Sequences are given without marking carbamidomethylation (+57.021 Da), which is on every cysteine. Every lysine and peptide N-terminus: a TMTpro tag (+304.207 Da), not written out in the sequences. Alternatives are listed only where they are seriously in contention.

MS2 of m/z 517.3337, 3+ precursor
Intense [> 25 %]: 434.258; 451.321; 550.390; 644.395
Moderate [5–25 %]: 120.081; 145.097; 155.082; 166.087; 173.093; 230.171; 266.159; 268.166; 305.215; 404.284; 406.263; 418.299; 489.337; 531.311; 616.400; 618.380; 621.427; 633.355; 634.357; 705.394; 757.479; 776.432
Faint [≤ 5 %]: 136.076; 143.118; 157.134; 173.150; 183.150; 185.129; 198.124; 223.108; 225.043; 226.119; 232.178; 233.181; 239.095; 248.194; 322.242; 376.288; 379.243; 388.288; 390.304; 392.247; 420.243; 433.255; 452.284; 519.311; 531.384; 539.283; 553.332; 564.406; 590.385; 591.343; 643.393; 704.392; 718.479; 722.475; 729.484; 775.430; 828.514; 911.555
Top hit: EPLIATAVK
How sure: almost certain, 99%
Mods: only the fixed ones
Molecular formula: C59[13C]14H126N12[15N]4O19
Error: +3.6 ppm
Bond coverage: 8 of 8
Protein: Peroxisomal membrane protein PEX14 (Pex14, Q642G4)
Location: 26-34
Organism: Rattus norvegicus
Precursor neutral mass: 1548.979 Da
Order not shown by the fragments: none
Marked peaks: {"internal AT-CO": 145.097, "internal AT-H2O": 155.082, "internal IA-CO": 157.134, "internal AT": 173.093, "internal IA": 185.129, "whole tag": 305.215, "a(1)": 406.263, "b(1)": 434.258, "y(1)": 451.321, "b(2)": 531.311, "y(2)": 550.390, "a(3)": 616.400, "y(3)": 621.427, "b(3)": 644.395, "y(4)": 722.475, "a(4)": 729.484, "b(4)": 757.479, "b(5)": 828.514, "b(6)-H2O": 911.555}

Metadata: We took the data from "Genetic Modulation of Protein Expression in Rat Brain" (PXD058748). Species: Rattus norvegicus. Conditions of this sample: material: whole brain. Enzyme: trypsin. The peptide ions were fragmented by HCD; the mass spectrometer was Orbitrap Fusion.